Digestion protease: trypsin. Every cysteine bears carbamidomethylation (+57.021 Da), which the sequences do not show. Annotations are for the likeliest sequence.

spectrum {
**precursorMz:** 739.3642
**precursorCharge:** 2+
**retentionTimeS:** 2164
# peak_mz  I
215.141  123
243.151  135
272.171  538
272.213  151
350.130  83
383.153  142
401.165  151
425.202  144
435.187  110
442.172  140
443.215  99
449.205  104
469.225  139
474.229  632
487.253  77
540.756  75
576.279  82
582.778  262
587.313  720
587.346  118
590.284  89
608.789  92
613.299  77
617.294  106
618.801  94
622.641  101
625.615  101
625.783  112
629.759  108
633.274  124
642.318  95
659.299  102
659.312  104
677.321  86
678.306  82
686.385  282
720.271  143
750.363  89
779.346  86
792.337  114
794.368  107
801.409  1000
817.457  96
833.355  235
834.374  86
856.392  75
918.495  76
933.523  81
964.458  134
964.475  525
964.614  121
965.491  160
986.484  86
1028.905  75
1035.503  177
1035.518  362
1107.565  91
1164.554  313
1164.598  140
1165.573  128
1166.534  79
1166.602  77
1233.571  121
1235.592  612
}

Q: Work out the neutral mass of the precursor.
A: With 1.00728 as the proton mass, (m/z − 1.00728) × 2 = 1476.714 Da.

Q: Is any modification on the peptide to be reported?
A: The answer is no.

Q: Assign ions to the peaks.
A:
215.141  a2
272.171  y2
425.202  b4-H2O
435.187  int(AEAY)
443.215  b4
449.205  int(AYDV)
474.229  y4
582.778  y10^2
587.313  y5
659.299  b6-H2O
677.321  b6
686.385  y6
792.337  b7
801.409  y7
964.475  y8
986.484  b9-H2O
1035.503  y9
1164.554  y10
1235.592  y11

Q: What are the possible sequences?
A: EIAEAYDVLSDPR (confidence 99%)

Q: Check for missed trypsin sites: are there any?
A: Zero missed sites.

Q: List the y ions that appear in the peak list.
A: y2, y4, y5, y6, y7, y8, y9, y10 and y11.

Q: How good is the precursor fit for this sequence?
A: The theoretical m/z is 739.3621, which gives an error of +2.8 ppm.